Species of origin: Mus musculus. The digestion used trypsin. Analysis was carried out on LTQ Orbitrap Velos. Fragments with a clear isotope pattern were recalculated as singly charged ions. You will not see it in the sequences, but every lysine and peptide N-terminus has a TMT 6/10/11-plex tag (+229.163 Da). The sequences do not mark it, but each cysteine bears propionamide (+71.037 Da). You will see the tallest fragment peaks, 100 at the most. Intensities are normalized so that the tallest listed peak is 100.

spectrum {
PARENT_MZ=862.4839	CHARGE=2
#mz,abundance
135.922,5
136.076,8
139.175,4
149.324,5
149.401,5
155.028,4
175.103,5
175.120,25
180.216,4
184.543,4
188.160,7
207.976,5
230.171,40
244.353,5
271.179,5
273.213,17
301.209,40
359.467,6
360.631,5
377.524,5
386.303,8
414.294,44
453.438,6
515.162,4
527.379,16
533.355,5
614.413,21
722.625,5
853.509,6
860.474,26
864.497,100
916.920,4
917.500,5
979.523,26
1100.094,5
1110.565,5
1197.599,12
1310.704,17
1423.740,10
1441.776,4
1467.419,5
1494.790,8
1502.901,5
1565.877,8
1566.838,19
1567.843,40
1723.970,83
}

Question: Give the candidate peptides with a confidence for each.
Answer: AILSMN(+0.98)GLSYGVIR
ID confidence: 0.99

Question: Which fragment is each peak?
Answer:
136.076 Imm-Y
175.120 y1
230.171 intact tag
271.179 y2-NH3
273.213 a1
301.209 b1
414.294 b2
527.379 b3
614.413 b4
860.474 b6
864.497 y8
917.500 b7
979.523 y9
1110.565 y10
1197.599 y11
1723.970 precursor

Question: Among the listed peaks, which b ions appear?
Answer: b1, b2, b3, b4, b6 and b7.

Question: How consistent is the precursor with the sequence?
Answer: The calculated m/z comes out at 862.4843, for an error of -0.5 ppm.